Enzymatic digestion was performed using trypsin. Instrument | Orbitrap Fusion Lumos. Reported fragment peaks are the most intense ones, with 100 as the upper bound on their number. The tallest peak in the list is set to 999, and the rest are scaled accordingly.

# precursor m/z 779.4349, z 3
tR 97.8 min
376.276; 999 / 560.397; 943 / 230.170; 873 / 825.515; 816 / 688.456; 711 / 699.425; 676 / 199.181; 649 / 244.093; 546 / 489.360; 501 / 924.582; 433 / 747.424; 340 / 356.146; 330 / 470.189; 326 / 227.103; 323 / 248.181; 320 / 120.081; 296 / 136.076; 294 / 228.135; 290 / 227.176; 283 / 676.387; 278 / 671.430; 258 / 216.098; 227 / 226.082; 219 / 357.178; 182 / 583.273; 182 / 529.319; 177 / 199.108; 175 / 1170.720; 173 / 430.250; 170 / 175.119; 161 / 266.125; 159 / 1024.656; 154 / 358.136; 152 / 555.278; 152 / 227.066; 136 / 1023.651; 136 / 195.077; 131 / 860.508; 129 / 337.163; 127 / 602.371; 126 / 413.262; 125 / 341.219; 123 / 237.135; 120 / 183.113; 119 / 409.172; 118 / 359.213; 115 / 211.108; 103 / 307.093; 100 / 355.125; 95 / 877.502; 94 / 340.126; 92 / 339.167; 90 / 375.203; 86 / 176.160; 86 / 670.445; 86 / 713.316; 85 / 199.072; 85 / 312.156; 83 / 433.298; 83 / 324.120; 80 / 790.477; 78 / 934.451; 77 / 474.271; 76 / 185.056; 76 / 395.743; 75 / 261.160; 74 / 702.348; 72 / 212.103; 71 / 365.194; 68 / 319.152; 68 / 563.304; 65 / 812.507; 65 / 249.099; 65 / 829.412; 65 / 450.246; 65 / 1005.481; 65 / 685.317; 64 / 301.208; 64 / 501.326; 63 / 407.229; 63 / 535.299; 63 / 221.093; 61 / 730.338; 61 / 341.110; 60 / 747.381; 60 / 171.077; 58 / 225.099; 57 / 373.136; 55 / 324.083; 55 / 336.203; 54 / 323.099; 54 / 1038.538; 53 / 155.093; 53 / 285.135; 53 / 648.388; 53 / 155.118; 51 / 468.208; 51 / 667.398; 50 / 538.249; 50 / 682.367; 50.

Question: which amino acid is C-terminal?
Lysine, K.

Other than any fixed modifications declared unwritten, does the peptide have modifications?
Yes, report a TMT 6/10/11-plex tag on K18.

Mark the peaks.
376.276 = y1 +K(+229.16); 489.360 = y2 +I; 560.397 = y3 +A; 688.456 = y4 +Q; 825.515 = y5 +H; 413.262 = y5++; 924.582 = y6 +V; 1023.651 = y7 +V; 1170.720 = y8 +F; 699.425 = y10++ +NL; 227.176 = b2 +IL; 341.219 = b3 +N; 670.445 = y4-H2O; 671.430 = y4-NH3; 199.181 = a2; 336.203 = internal VVH; 337.163 = internal HQA; 339.167 = internal LNE-H2O; 340.126 = internal NEN-H2O; 355.125 = internal EEN-H2O; 356.146 = internal PEE; 357.178 = internal LNE; 358.136 = internal NEN; 365.194 = internal VHQ; 373.136 = internal EEN; 375.203 = internal NLF; 450.246 = internal HQAI; 470.189 = internal ENPE; 474.271 = internal NLFV; 583.273 = internal PEENL; 730.338 = internal PEENLF; 120.081 = imm F; 230.170 = intact tag; 1024.656 = y7 13C

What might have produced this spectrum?
ILNENPEENLFVVHQAIK(+229.16) [confident]